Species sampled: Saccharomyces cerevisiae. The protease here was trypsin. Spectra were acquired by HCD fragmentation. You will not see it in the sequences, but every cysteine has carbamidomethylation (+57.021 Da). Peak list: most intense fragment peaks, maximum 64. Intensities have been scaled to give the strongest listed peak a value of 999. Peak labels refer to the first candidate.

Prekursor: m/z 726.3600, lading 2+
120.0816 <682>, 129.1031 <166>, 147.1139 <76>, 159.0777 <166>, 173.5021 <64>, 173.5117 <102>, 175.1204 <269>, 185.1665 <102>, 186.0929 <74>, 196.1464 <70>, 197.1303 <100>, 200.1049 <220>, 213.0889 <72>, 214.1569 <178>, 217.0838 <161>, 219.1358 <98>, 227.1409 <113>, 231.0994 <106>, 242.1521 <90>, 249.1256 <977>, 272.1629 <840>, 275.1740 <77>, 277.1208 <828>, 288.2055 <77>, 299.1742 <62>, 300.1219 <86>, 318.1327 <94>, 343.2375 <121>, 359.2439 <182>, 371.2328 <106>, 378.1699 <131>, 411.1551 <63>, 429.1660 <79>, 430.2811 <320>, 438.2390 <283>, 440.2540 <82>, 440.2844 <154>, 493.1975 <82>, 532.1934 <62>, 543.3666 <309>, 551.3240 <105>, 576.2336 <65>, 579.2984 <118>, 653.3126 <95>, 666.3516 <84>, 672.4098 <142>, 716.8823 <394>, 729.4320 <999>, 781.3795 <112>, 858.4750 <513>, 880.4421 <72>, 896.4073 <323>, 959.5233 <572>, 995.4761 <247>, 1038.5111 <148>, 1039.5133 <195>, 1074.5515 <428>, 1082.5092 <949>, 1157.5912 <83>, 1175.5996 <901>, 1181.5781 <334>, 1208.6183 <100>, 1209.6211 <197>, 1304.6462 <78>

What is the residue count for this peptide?
Length: 13 residues.

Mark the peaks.
175.1204,y1 +R
288.2055,y2 +I
359.2439,y3 +A
430.2811,y4 +A
543.3666,y5 +I
672.4098,y6 +E
729.4320,y7 +G
858.4750,y8 +E
959.5233,y9 +T
1074.5515,y10 +D
1175.5996,y11 +T
1304.6462,y12 +E
277.1208,b2 +FE
378.1699,b3 +T
493.1975,b4 +D
1157.5912,y11-H2O
579.2984,y11-H2O++
576.2336,b5-H2O
249.1256,a2
213.0889,internal ET-H2O
217.0838,internal TD
231.0994,internal ET
300.1219,internal TDT-H2O
318.1327,internal TDT
120.0816,imm F

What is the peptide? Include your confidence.
FETDTEGEIAAIR (secure)
Probable second peptide in the scan: TGLVSVDDDIYQK (2+), giving y1 147.1139, b2 159.0777, b3 272.1629, y2 275.1740, b4 371.2328, y3 438.2390, y4 551.3240, y5 666.3516, y6 781.3795, y7 896.4073, y8 995.4761, y9 1082.5092, y10 1181.5781